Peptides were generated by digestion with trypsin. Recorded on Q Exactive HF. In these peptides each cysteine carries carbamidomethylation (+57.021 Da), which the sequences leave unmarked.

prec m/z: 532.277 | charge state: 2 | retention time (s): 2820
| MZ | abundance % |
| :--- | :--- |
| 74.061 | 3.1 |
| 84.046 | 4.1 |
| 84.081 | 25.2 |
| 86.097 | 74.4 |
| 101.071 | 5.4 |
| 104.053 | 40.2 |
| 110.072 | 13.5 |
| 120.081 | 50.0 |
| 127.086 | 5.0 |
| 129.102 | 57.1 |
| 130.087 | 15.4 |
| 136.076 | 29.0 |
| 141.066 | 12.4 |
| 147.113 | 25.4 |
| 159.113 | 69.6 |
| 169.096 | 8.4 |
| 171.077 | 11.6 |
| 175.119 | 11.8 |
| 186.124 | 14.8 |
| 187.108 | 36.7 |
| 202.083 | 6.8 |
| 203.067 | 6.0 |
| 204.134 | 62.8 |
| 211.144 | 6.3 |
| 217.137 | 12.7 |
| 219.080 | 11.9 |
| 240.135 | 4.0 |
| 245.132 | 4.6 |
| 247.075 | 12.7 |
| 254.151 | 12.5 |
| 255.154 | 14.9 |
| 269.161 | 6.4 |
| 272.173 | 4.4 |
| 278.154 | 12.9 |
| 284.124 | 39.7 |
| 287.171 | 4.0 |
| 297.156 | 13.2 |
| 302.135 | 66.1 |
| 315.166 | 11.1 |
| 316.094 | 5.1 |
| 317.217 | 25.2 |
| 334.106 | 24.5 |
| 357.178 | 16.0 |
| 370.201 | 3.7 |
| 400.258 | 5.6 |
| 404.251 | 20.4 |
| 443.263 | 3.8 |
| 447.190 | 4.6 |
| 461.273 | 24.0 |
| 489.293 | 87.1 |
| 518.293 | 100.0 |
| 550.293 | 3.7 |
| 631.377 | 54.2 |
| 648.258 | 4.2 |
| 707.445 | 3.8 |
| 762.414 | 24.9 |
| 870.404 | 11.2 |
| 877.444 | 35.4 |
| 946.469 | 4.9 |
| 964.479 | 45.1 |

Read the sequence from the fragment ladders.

The precursor has m/z 532.277 and charge 2+, which gives a neutral mass of 1062.539 Da.

Series: y; read from: C-terminus; start: water plus a proton (19.018):
y1 147.113: +128.095 = K
y2 204.134: +57.021 = G
y3 317.217: +113.083 = L/I
y4 404.251: +87.034 = S
y5 461.273: +57.022 = G
y6 518.293: +57.020 = G
y7 631.377: +113.084 = L/I
y8 762.414: +131.037 = M
y9 877.444: +115.030 = D
y10 964.479: +87.035 = S
MH+ exceeds the last y ion by 99.07, corresponding to V

b ions: N-terminus first, starting mass one proton (1.007):
b2 187.108: +186.101 = possibly S + V
b3 302.135: +115.027 = D

The match is the peptide VSDMLGGSLGK. Its calculated mass is 1062.538 Da. Caveat: nothing in these steps tells L from I.

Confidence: 0.99
Fragment ions: {"imm K-NH3": 84.081, "imm L/I": 86.097, "imm M": 104.053, "y1-H2O": 129.102, "y1-NH3": 130.087, "y1": 147.113, "a2": 159.113, "b2-H2O": 169.096, "y2-H2O": 186.124, "b2": 187.108, "int. GGS": 202.083, "int. SD": 203.067, "y2": 204.134, "int. ML-CO": 217.137, "int. DM-CO": 219.080, "int. ML": 245.132, "int. DM": 247.075, "b3-H2O": 284.124, "b3": 302.135, "int. LGGS": 315.166, "int. SDM-H2O": 316.094, "y3": 317.217, "int. SDM": 334.106, "y4": 404.251, "y5-H2O": 443.263, "int. SDML": 447.190, "y5": 461.273, "y6": 518.293, "y7": 631.377, "y8": 762.414, "y9": 877.444, "y10-H2O": 946.469, "y10": 964.479}